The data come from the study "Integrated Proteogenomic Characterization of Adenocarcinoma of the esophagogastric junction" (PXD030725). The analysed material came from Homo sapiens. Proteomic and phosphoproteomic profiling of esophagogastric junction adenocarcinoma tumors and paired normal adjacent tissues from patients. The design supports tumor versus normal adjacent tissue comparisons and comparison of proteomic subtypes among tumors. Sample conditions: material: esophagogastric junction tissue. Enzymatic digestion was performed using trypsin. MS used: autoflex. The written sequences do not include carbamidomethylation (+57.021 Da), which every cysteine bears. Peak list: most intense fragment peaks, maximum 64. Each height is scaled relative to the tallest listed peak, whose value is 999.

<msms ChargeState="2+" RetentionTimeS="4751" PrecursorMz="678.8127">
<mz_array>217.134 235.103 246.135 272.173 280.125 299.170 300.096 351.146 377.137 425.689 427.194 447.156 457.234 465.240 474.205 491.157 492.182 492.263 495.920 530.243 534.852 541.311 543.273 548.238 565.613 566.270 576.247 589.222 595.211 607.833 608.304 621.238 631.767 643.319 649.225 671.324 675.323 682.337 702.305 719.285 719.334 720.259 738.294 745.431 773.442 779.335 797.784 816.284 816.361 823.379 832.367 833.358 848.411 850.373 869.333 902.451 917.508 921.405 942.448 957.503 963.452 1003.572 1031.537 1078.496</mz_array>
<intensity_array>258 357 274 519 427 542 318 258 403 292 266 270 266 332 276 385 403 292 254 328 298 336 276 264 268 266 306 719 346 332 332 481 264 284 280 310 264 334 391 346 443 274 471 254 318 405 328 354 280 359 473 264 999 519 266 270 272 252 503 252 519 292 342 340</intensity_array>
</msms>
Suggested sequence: LMNDFSAALNNF
Posterior probability: 0.85
Not ruled out: something unlisted (0.15)
Chemical formula: C60H89N15O19S; Theoretical neutral mass: 1355.6180 Da; Error: -5.3 ppm; Bonds covered: 5 of 11; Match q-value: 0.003; Organism: Homo sapiens; Peptide ends: one end was not made by the enzyme
Matched peaks:
850.373	b(8)
963.452	b(9)
832.367	b(8)-H2O
719.334	y(7)-NH3
280.125	y(2)
779.335	b(7)
474.205	b(4)
833.358	b(8)-NH3
217.134	a(2)